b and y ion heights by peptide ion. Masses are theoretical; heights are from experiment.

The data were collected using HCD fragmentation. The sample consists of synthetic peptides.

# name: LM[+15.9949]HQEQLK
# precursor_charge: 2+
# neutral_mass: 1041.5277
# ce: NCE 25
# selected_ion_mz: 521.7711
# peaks
147.11, 199 <y1+>
260.20, 189 <y2+>
261.13, 296 <b2+>
388.26, 154 <y3+>
391.71, 459 <y6++>
465.23, 269 <y7++>
517.30, 148 <y4+>
645.36, 206 <y5+>
655.29, 259 <b5+>
782.42, 1000 <y6+>
896.43, 246 <b7+>
$$$$

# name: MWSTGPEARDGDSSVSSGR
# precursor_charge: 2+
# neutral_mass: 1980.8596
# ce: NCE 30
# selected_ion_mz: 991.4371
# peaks
175.12, 174 <y1+>
318.13, 81 <b2+>
406.20, 93 <y4+>
597.28, 610 <y12++>
679.34, 1000 <y7+>
710.33, 59 <y14++>
738.84, 78 <y15++>
851.39, 537 <y9+>
966.41, 83 <y10+>
1131.49, 376 <b10+>
1193.55, 76 <y12+>
1303.54, 732 <b12+>
$$$$

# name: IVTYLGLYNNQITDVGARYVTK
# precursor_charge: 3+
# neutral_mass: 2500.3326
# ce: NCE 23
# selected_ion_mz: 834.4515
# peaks
213.16, 135 <b2+>
314.21, 46 <b3+>
477.27, 77 <b4+>
590.35, 62 <b5+>
789.92, 90 <y14++>
871.45, 360 <y15++>
893.52, 42 <y8+>
927.99, 178 <y16++>
956.50, 1000 <y17++>
1013.04, 390 <y18++>
1094.57, 222 <y19++>
1145.10, 704 <y20++>
1194.63, 48 <y21++>
$$$$

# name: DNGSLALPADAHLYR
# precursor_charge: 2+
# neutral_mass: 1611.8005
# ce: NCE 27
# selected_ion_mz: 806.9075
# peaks
175.12, 13 <y1+>
230.08, 23 <b2+>
287.10, 24 <b3+>
338.18, 23 <y2+>
374.13, 45 <b4+>
451.27, 15 <y3+>
471.74, 49 <y8++>
487.21, 20 <b5+>
528.29, 24 <y9++>
558.25, 112 <b6+>
563.80, 11 <y10++>
588.33, 18 <y4+>
620.35, 16 <y11++>
659.36, 75 <y5+>
663.86, 9 <y12++>
671.34, 61 <b7+>
692.37, 15 <y13++>
749.39, 9 <y14++>
768.39, 3 <b8+>
774.39, 18 <y6+>
845.43, 21 <y7+>
942.48, 1000 <y8+>
1025.49, 3 <b11+>
1055.56, 208 <y9+>
1126.60, 196 <y10+>
1162.55, 8 <b12+>
1239.68, 53 <y11+>
1275.63, 8 <b13+>
1326.72, 10 <y12+>
1383.74, 9 <y13+>
1438.70, 3 <b14+>
$$$$

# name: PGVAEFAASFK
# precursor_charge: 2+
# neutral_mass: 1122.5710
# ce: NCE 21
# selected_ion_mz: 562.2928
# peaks
147.11, 163 <y1+>
155.08, 701 <b2+>
254.15, 950 <b3+>
294.18, 103 <y2+>
325.19, 539 <b4+>
381.21, 189 <y3+>
452.25, 168 <y4+>
454.23, 351 <b5+>
485.26, 72 <y9++>
523.29, 276 <y5+>
601.30, 110 <b6+>
670.36, 509 <y6+>
672.34, 111 <b7+>
743.37, 105 <b8+>
799.40, 497 <y7+>
830.40, 76 <b9+>
870.44, 1000 <y8+>
969.50, 392 <y9+>
1026.53, 485 <y10+>
$$$$

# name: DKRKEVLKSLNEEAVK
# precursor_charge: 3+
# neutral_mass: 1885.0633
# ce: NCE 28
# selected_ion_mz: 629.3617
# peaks
147.11, 542 <y1+>
246.18, 115 <y2+>
317.22, 145 <y3+>
378.72, 60 <b6++>
435.26, 459 <b7++>
446.26, 77 <y4+>
499.31, 1000 <b8++>
509.28, 229 <y9++>
542.83, 164 <b9++>
565.82, 89 <y10++>
575.30, 50 <y5+>
599.37, 231 <b10++>
615.36, 58 <y11++>
656.39, 46 <b11++>
657.37, 98 <b5+>
689.35, 193 <y6+>
720.91, 112 <b12++>
756.44, 120 <b6+>
785.43, 216 <b13++>
802.43, 189 <y7+>
820.95, 562 <b14++>
869.52, 306 <b7+>
870.49, 720 <b15++>
889.46, 708 <y8+>
1017.56, 218 <y9+>
$$$$

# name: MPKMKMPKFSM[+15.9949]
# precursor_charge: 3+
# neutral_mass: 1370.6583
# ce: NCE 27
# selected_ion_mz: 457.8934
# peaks
166.05, 381 <y1+>
229.10, 19 <b2+>
253.09, 32 <y2+>
308.67, 89 <b5++>
313.15, 127 <y5++>
357.20, 70 <b3+>
374.19, 116 <b6++>
378.67, 33 <y6++>
400.15, 41 <y3+>
486.76, 14 <b8++>
488.24, 34 <b4+>
508.24, 24 <y8++>
528.25, 37 <y4+>
572.29, 138 <y9++>
603.81, 78 <b10++>
616.33, 208 <b5+>
620.82, 1000 <y10++>
625.30, 564 <y5+>
747.37, 35 <b6+>
756.34, 79 <y6+>
884.44, 61 <y7+>
1015.48, 77 <y8+>
$$$$

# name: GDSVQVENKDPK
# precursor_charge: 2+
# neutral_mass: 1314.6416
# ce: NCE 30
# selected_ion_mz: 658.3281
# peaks
147.11, 60 <y1+>
173.06, 12 <b2+>
244.17, 1000 <y2+>
260.09, 94 <b3+>
359.16, 34 <b4+>
479.25, 19 <y8++>
487.21, 57 <b5+>
487.29, 7 <y4+>
528.79, 16 <y9++>
572.30, 61 <y10++>
586.28, 79 <b6+>
601.33, 22 <y5+>
715.33, 28 <b7+>
730.37, 82 <y6+>
829.44, 112 <y7+>
957.50, 99 <y8+>
1072.49, 555 <b10+>
$$$$

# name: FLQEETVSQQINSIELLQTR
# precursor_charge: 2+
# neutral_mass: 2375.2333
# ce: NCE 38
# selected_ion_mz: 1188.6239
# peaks
175.12, 424 <y1+>
261.16, 361 <b2+>
276.17, 342 <y2+>
389.22, 511 <b3+>
404.23, 700 <y3+>
517.31, 488 <y4+>
518.26, 141 <b4+>
630.39, 820 <y5+>
647.30, 64 <b5+>
759.44, 660 <y6+>
872.52, 273 <y7+>
959.55, 498 <y8+>
1073.59, 998 <y9+>
1186.68, 540 <y10+>
1314.74, 517 <y11+>
1442.80, 335 <y12+>
1529.83, 1000 <y13+>
1628.90, 216 <y14+>
1729.94, 123 <y15+>
$$$$

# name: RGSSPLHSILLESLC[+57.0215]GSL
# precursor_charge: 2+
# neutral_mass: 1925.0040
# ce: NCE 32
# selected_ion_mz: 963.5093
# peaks
110.07, 47 <imm(H)>
436.19, 407 <y4+>
468.26, 492 <b9++>
524.80, 1000 <b10++>
581.34, 636 <b11++>
598.33, 308 <b6+>
636.30, 137 <y6+>
645.86, 884 <b12++>
689.38, 736 <b13++>
735.39, 600 <b7+>
822.42, 105 <b8+>
825.94, 128 <b15++>
854.45, 210 <b16++>
935.51, 480 <b9+>
1048.59, 617 <b10+>
1161.67, 370 <b11+>
1290.72, 381 <b12+>
1377.75, 87 <b13+>
1490.83, 123 <b14+>
$$$$

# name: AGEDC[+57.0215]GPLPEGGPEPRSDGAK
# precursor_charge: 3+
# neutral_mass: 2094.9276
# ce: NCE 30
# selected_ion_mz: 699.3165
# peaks
129.07, 56 <b2+>
147.11, 93 <y1+>
258.11, 61 <b3+>
275.17, 79 <y3+>
365.70, 36 <y7++>
373.14, 76 <b4+>
533.17, 31 <b5+>
535.76, 125 <y11++>
600.29, 30 <y12++>
648.81, 1000 <y13++>
705.35, 47 <y14++>
730.38, 94 <y7+>
753.88, 351 <y15++>
782.39, 492 <y16++>
862.41, 164 <y17++>
919.92, 78 <y18++>
1013.50, 48 <y10+>
1070.52, 63 <y11+>
1296.62, 134 <y13+>
$$$$

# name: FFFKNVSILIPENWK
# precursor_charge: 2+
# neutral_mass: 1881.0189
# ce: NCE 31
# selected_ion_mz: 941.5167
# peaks
147.11, 71 <y1+>
295.14, 202 <b2+>
333.19, 68 <y2+>
447.24, 71 <y3+>
673.33, 1000 <y5+>
684.35, 68 <b5+>
783.42, 153 <b6+>
786.41, 68 <y6+>
899.50, 168 <y7+>
1099.61, 203 <y9+>
1198.68, 72 <y10+>
1312.73, 72 <y11+>
$$$$

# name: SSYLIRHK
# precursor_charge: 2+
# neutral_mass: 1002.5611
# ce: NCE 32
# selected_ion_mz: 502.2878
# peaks
147.11, 1000 <y1+>
175.07, 212 <b2+>
284.17, 81 <y2+>
333.72, 143 <y5++>
338.13, 321 <b3+>
415.26, 402 <y6++>
429.24, 70 <b7++>
440.27, 373 <y3+>
451.22, 90 <b4+>
458.77, 252 <y7++>
553.36, 878 <y4+>
666.44, 951 <y5+>
720.40, 219 <b6+>
829.50, 738 <y6+>
857.46, 157 <b7+>
916.54, 60 <y7+>
$$$$